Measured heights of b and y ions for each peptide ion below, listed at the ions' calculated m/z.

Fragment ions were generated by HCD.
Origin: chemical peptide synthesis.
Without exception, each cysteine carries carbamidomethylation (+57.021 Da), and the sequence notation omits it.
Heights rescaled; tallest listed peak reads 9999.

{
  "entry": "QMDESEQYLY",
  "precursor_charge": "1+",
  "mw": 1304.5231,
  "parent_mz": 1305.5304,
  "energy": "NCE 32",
  "mzs": [260.106,295.165,375.133,504.176,720.250,848.309,1011.372],
  "intensities": [5444,3881,8705,8085,9999,8046,4882],
  "ann": ["b(2)","y(2)","b(3)","b(4)","b(6)","b(7)","b(8)"]
}

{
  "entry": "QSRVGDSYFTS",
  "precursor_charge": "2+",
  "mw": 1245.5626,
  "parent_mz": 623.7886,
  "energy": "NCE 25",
  "mzs": [106.050,207.098,216.098,354.166,365.678,372.199,447.209,471.267,517.229,520.743,528.289,571.267,604.261,643.316,730.348,776.310,893.411,1031.479,1040.480,1118.511,1141.527],
  "intensities": [438,9999,155,1394,182,374,2458,249,117,3601,152,4846,51,1048,1142,53,6596,107,6313,100,165],
  "ann": ["y(1)","y(2)","b(2)","y(3)","b(7)++","b(3)","b(8)++","b(4)","y(4)","b(9)++","b(5)","b(10)++","y(5)","b(6)","b(7)","y(7)","b(8)","y(9)","b(9)","y(10)","b(10)"]
}

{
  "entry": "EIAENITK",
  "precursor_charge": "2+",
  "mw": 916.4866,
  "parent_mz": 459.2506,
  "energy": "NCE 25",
  "mzs": [147.113,243.134,248.160,338.187,361.245,394.729,475.287,604.330,675.367,788.451],
  "intensities": [1572,983,2025,3227,667,297,3955,3657,9999,133],
  "ann": ["y(1)","b(2)","y(2)","y(6)++","y(3)","y(7)++","y(4)","y(5)","y(6)","y(7)"]
}

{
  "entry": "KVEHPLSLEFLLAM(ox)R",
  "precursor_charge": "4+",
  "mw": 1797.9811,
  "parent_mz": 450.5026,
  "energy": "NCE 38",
  "mzs": [175.119,197.099,228.171,253.641,296.166,322.154,352.708,357.213,393.191,396.224,452.766,494.272,506.276,517.287,590.822,591.325,619.360,704.409,791.441,904.525,1033.568,1180.636],
  "intensities": [5375,310,153,857,194,1566,1401,449,9999,3235,1429,6762,9394,2123,337,477,1071,1564,2001,1852,4089,802],
  "ann": ["y(1)","y(3)++","b(2)","y(4)++","b(5)++","y(2)","b(6)++","b(3)","y(3)","b(7)++","b(8)++","b(4)","y(4)","b(9)++","b(10)++","b(5)","y(5)","b(6)","b(7)","b(8)","b(9)","b(10)"]
}

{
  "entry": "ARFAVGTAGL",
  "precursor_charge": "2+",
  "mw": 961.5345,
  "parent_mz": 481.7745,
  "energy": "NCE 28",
  "mzs": [132.102,189.123,228.146,260.160,301.674,352.198,361.208,375.214,387.716,416.227,418.230,446.251,446.256,545.319,602.341,703.389,774.426,831.447],
  "intensities": [5390,9794,287,2025,80,724,205,141,428,218,511,1130,1130,3479,1556,5742,9999,8632],
  "ann": ["y(1)","y(2)","b(2)","y(3)","b(6)++","b(7)++","y(4)","b(3)","b(8)++","b(9)++","y(5)","b(4)","y(9)++","b(5)","b(6)","b(7)","b(8)","b(9)"]
}

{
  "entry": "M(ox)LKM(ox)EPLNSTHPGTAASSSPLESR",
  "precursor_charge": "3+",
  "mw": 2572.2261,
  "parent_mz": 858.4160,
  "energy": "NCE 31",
  "mzs": [175.119,261.127,262.151,389.222,630.315,665.300,688.362,775.394,792.884,849.906,862.427,933.464,954.974,1004.501,1019.495,1093.013,1105.548,1162.570,1259.623],
  "intensities": [1125,1133,2573,659,2430,633,590,1045,584,1446,2644,2827,3037,1731,721,922,897,1527,9999],
  "ann": ["y(1)","b(2)","y(2)","b(3)","y(13)++","b(5)","y(6)","y(7)","y(16)++","y(17)++","y(8)","y(9)","y(19)++","y(10)","y(20)++","y(21)++","y(11)","y(12)","y(13)"]
}

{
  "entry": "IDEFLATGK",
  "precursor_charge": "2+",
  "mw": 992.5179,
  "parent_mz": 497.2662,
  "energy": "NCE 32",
  "mzs": [147.113,204.134,229.118,305.182,358.161,376.219,489.303,505.229,636.372,765.414,880.441],
  "intensities": [551,1456,4753,4292,1001,3811,3130,979,3462,5620,9999],
  "ann": ["y(1)","y(2)","b(2)","y(3)","b(3)","y(4)","y(5)","b(4)","y(6)","y(7)","y(8)"]
}

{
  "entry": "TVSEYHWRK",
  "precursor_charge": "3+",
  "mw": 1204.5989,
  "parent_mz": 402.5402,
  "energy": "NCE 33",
  "mzs": [147.113,201.123,303.214,313.680,395.211,459.733,489.293,503.249,552.783,626.352,789.415,918.458,1005.490],
  "intensities": [1040,1850,1830,6591,5414,993,9999,7587,679,8359,6191,942,978],
  "ann": ["y(1)","b(2)","y(2)","y(4)++","y(5)++","y(6)++","y(3)","y(7)++","y(8)++","y(4)","y(5)","y(6)","y(7)"]
}

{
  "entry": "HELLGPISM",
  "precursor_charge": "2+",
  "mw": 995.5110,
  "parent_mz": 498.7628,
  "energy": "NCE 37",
  "mzs": [150.058,237.090,267.109,275.653,380.193,493.277,550.298,647.351,760.435],
  "intensities": [6987,5815,4357,224,5366,3527,9999,860,817],
  "ann": ["y(1)","y(2)","b(2)","b(5)++","b(3)","b(4)","b(5)","b(6)","b(7)"]
}

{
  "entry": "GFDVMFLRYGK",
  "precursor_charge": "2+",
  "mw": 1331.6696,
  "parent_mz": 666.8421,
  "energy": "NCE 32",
  "mzs": [147.113,204.134,205.097,320.124,367.198,392.229,419.193,457.749,507.284,523.299,550.233,564.797,636.383,638.331,697.301,783.451,810.385,914.492,966.487,1013.560,1128.587,1186.571],
  "intensities": [423,594,2993,9638,818,99,1394,980,1210,1720,310,1081,2688,341,129,6933,70,9999,638,2033,2695,296],
  "ann": ["y(1)","y(2)","b(2)","b(3)","y(3)","y(6)++","b(4)","y(7)++","y(8)++","y(4)","b(5)","y(9)++","y(5)","y(10)++","b(6)","y(6)","b(7)","y(7)","b(8)","y(8)","y(9)","b(10)"]
}

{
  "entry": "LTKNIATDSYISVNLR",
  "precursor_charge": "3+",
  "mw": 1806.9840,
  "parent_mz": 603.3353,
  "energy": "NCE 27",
  "mzs": [175.119,215.139,288.203,294.677,321.203,343.234,351.219,371.727,402.246,429.240,432.751,457.277,472.756,501.314,554.288,570.361,584.304,588.346,610.830,641.398,654.346,701.430,742.446,797.433,847.957,857.473,864.494,944.505,951.526,1066.553,1107.568,1167.600,1220.652,1238.638],
  "intensities": [258,315,174,87,81,68,524,43,1029,435,103,158,653,1716,271,351,38,9999,109,437,91,5532,285,298,134,412,1058,1106,528,334,1534,216,57,52],
  "ann": ["y(1)","b(2)","y(2)","y(5)++","b(6)++","b(3)","y(6)++","b(7)++","y(3)","b(8)++","y(7)++","b(4)","b(9)++","y(4)","b(10)++","b(5)","y(10)++","y(5)","b(11)++","b(6)","b(12)++","y(6)","b(7)","y(14)++","y(15)++","b(8)","y(7)","b(9)","y(8)","y(9)","b(10)","y(10)","b(11)","y(11)"]
}

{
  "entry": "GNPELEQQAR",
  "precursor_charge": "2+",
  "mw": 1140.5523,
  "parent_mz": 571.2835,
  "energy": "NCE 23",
  "mzs": [172.072,175.119,246.156,269.124,372.704,374.215,398.167,485.751,502.273,511.251,542.773,631.316,640.294,744.400,768.352,873.442,896.411,967.448,970.495],
  "intensities": [341,114,153,55,9,171,184,9999,371,228,52,772,115,638,53,168,55,65,677],
  "ann": ["b(2)","y(1)","y(2)","b(3)","y(6)++","y(3)","b(4)","y(8)++","y(4)","b(5)","y(9)++","y(5)","b(6)","y(6)","b(7)","y(7)","b(8)","b(9)","y(8)"]
}

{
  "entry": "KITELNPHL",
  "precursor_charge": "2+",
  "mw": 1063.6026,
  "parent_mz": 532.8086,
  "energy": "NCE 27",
  "mzs": [132.102,242.186,269.161,343.234,366.214,467.261,468.761,472.277,480.257,585.361,593.341,699.404,722.383,796.456,823.431,933.515,936.515],
  "intensities": [156,1334,1168,320,3945,2573,206,261,626,379,1174,1172,1044,980,9999,208,3200],
  "ann": ["y(1)","b(2)","y(2)","b(3)","y(3)","b(8)++","y(8)++","b(4)","y(4)","b(5)","y(5)","b(6)","y(6)","b(7)","y(7)","b(8)","y(8)"]
}

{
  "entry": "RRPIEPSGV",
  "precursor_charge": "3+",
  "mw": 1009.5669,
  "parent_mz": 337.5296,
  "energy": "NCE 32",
  "mzs": [118.086,157.108,175.108,262.177,326.698,375.224,418.741,447.251,523.346,652.389],
  "intensities": [4338,241,1963,1235,9999,3518,4294,3217,287,960],
  "ann": ["y(1)","b(2)++","y(2)","b(4)++","b(5)++","b(6)++","b(7)++","b(8)++","b(4)","b(5)"]
}